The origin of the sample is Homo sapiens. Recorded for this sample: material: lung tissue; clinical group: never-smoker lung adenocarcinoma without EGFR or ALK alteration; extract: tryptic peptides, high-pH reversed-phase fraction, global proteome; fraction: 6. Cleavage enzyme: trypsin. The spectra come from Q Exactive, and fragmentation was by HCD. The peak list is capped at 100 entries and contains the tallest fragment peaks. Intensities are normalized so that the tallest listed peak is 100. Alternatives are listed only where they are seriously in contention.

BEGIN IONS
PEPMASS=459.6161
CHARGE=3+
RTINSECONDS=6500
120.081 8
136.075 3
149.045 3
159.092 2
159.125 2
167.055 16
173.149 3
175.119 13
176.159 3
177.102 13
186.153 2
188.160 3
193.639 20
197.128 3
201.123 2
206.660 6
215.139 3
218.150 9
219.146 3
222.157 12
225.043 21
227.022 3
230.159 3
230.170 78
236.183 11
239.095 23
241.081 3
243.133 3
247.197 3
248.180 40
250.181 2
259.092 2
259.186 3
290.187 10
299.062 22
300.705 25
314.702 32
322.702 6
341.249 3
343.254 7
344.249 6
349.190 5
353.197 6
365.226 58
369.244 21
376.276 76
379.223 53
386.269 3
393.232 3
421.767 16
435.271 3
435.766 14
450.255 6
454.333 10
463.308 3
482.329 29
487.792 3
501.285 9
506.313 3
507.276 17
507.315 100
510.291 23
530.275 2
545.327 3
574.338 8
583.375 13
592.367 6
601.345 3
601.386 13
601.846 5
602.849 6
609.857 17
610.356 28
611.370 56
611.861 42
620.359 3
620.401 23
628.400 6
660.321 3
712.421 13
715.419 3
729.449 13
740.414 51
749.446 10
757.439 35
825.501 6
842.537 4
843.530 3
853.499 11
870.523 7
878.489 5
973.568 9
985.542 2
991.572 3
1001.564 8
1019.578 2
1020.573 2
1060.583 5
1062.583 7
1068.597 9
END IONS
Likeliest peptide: (tmt)-RLEEIMK(tmt) - 70% or (tmt)-RLEELMK(tmt) - 25% or (tmt)-RIEEIMK(tmt) - 5%
The I/L forms fit the peaks equally well.
Measured neutral mass: 1375.826 Da
Fragment assignments (best match): 193.639: b1++, 215.139: int(LE-CO), 230.170: cleaved tag, 241.081: int(EE-H2O), 243.133: int(LE), 250.181: b2++, 259.092: int(EE), 314.702: b3++, 376.276: y1, 379.223: b4++, 386.269: b1, 435.766: b5++, 482.329: b2-NH3, 501.285: b6++, 507.315: y2, 611.370: b3-NH3, 620.401: y3, 628.400: b3, 729.449: a4, 740.414: b4-NH3, 749.446: y4, 757.439: b4, 853.499: b5-NH3, 870.523: b5, 878.489: y5, 973.568: y6-H2O, 991.572: y6, 1001.564: b6